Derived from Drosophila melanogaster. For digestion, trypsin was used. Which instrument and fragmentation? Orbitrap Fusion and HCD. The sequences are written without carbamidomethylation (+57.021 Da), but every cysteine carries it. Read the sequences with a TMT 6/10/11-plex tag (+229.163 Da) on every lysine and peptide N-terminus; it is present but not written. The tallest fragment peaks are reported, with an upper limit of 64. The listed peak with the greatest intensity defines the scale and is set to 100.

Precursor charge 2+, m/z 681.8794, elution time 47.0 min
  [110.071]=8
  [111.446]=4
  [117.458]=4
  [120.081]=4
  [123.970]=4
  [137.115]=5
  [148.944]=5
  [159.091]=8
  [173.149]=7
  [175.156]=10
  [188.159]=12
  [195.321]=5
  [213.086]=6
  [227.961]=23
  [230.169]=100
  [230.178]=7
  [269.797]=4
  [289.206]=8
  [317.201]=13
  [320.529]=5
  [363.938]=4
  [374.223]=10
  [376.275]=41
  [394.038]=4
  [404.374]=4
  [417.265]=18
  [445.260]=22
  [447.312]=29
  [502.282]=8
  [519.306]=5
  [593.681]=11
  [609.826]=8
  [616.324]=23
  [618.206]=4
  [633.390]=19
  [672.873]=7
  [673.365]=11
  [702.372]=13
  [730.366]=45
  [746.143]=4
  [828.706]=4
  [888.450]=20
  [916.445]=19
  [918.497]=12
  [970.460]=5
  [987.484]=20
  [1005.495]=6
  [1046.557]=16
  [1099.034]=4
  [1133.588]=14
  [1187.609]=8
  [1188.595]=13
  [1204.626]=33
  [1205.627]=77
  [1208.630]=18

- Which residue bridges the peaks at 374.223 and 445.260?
  Gap of 71.037 observed, consistent with residue mass 71.037 for alanine (A).

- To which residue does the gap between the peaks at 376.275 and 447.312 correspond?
  The distance between the peaks is 71.037, which fits the residue mass of alanine (A), 71.037.

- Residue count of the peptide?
  Peptide length = 9 residues.

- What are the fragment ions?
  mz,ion
376.275,y1
447.312,y2
633.390,y3
918.497,y6
1046.557,y8
317.201,b1
374.223,b2
445.260,b3
502.282,b4
616.324,b5
730.366,b6
916.445,b7
987.484,b8
970.460,b8-17
289.206,a1
417.265,a3
702.372,a6
888.450,a7
672.873,precursor-18^2
673.365,precursor-17^2
159.091,imm(W)
230.169,cleaved tag

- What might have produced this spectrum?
  1. SGAGNNWAK | 99%

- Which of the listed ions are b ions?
  b1, b2, b3, b4, b5, b6, b7 and b8.

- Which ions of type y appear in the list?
  y1, y2, y3, y6 and y8.

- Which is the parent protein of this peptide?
  Tubulin beta-1 chain (betaTub56D, Q24560), residues 95 to 103 (other genes whose proteins hold it: 4).

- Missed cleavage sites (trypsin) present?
  None.